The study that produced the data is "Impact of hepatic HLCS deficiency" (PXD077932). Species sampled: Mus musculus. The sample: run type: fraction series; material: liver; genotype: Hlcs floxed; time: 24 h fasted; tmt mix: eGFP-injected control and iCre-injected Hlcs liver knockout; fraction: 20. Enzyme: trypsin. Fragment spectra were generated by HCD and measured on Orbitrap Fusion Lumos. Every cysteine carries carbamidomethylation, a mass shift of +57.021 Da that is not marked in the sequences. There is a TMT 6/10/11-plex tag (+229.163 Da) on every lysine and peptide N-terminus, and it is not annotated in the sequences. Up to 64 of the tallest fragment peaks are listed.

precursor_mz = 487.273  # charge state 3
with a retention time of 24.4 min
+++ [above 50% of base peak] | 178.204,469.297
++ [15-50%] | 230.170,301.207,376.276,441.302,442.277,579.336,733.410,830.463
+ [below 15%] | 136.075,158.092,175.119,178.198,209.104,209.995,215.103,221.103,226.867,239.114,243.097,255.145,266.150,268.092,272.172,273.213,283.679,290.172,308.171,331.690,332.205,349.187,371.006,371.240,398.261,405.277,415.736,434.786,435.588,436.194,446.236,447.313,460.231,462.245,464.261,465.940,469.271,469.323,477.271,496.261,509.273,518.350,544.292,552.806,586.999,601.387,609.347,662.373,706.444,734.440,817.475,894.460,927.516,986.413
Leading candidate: APAPPAM[Oxidation]HAVPR
Est. probability: 0.99
PTMs: oxidation on M7
Elemental formula: C62[13C]4H107N18[15N]O16S
Calculated mass: 1458.7968 Da
Share of listed intensity explained: 62%
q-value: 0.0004
Source protein: F-box and leucine-rich repeat protein 18 (Fbxl18, E9PYR1)
Taxon: Mus musculus
Peak identities: 158.092 = y1-NH3, 175.119 = y1, 209.104 = internal-HA, 230.170 = intact tag, 255.145 = y2-NH3, 266.150 = internal-PAP, 272.172 = y2, 273.213 = a1, 290.172 = y5++, 301.207 = b1, 308.171 = internal-HAV, 371.240 = y3, 398.261 = b2, 441.302 = a3, 442.277 = y4, 464.261 = y9-CH4SO++, 465.940 = precursor-CH4SO+++, 469.297 = b3, 496.261 = y9++, 579.336 = y5, 662.373 = y6-CH4SO, 706.444 = a6, 733.410 = y7-CH4SO, 734.440 = b6, 817.475 = b7-CH4SO, 830.463 = y8-CH4SO, 894.460 = y8, 927.516 = y9-CH4SO